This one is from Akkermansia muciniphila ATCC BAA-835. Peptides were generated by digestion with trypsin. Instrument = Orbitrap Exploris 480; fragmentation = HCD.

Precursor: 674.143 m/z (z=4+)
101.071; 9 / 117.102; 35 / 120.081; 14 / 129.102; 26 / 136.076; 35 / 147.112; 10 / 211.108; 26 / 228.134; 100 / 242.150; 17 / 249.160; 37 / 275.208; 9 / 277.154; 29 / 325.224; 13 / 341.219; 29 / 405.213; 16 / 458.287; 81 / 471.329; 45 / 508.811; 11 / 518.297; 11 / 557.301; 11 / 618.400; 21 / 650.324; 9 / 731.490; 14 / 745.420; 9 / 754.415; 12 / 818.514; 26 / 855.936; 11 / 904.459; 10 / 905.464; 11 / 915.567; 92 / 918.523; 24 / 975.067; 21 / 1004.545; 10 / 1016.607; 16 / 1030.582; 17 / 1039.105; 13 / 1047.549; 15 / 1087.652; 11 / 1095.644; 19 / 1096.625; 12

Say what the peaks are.
y1 147.11
y2 275.21
y4 471.33
y5 618.40
y7 818.51
y8 915.57
y8++ 458.29
y9 1016.61
y9++ 508.81
y10 1087.65
y18++ 918.52
y19++ 975.07
y21++ 1095.64
b2 228.13
b3 341.22
b6 745.42
b14++ 754.42
y1-H2O 129.10
y20-NH3++ 1030.58
b2-NH3 211.11
int. QL 242.15
int. LY-CO 249.16
int. LY 277.15
int. PVK 325.22
int. QLY 405.21
int. QLYL 518.30
imm Q 101.07
imm F 120.08
imm Y 136.08

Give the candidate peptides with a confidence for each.
VQLYLQLGGLHGLDVATPSLFPVKK (99%)

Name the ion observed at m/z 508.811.
The signal at m/z 508.811 is annotated y9++: the last 9 residues (TPSLFPVKK), charge 2+.